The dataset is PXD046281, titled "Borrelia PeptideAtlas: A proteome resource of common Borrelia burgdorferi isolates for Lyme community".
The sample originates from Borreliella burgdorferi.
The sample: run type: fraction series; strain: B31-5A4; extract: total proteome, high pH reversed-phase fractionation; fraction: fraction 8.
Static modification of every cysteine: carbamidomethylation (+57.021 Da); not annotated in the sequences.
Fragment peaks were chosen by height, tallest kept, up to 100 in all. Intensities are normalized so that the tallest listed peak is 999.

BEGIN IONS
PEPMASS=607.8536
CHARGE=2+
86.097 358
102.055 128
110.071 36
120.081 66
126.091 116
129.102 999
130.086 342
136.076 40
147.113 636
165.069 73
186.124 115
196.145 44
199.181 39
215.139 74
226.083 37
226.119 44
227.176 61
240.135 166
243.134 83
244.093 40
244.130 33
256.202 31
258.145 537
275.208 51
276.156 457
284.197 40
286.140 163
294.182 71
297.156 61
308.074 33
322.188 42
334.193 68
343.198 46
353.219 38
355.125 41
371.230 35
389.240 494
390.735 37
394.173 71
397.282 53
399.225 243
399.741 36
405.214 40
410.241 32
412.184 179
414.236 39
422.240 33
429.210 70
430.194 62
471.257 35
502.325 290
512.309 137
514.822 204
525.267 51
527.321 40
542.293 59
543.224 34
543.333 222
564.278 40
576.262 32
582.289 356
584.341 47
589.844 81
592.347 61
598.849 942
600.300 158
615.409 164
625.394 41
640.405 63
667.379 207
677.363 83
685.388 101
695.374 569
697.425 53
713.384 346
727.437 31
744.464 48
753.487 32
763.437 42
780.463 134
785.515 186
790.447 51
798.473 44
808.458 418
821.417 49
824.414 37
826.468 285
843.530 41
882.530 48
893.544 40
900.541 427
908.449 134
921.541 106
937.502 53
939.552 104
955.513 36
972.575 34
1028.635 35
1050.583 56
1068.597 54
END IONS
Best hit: EGKDK[+42.0106]IILEK (confidence 0.99)
Modifications: acetylation on K5; Monoisotopic mass: 1213.6918 Da; Precursor error: +0.7 ppm; Matched intensity: 79%; Observed mass: 1213.693 Da; Residues whose order the peaks leave open: none
Peak identities: 147.113: y1 | 276.156: y2 | 389.240: y3 | 502.325: y4 | 615.409: y5 | 785.515: y6 | 900.541: y7 | 1028.635: y8 | 514.822: y8++ | 543.333: y9++ | 430.194: b4 | 600.300: b5 | 713.384: b6 | 826.468: b7 | 939.552: b8 | 1068.597: b9 | 129.102: y1-H2O | 130.086: y1-NH3 | 258.145: y2-H2O | 371.230: y3-H2O | 882.530: y7-H2O | 297.156: b3-H2O | 412.184: b4-H2O | 582.289: b5-H2O | 695.374: b6-H2O | 808.458: b7-H2O | 921.541: b8-H2O | 1050.583: b9-H2O | 102.055: a1 | 685.388: a6 | 798.473: a7 | 598.849: parent-H2O++ | 186.124: GK internal | 199.181: II-CO internal | 215.139: LE-CO internal | 227.176: II internal | 243.134: LE internal | 244.130: KD internal | 256.202: K[+42.0106]I-CO internal | 284.197: K[+42.0106]I internal | 286.140: DK[+42.0106] internal | 397.282: K[+42.0106]II internal | 399.225: DK[+42.0106]I internal | 414.236: KDK[+42.0106] internal | 471.257: GKDK[+42.0106] internal | 512.309: DK[+42.0106]II internal | 527.321: KDK[+42.0106]I internal | 86.097: immonium L/I | 126.091: immonium K(ac)-NH3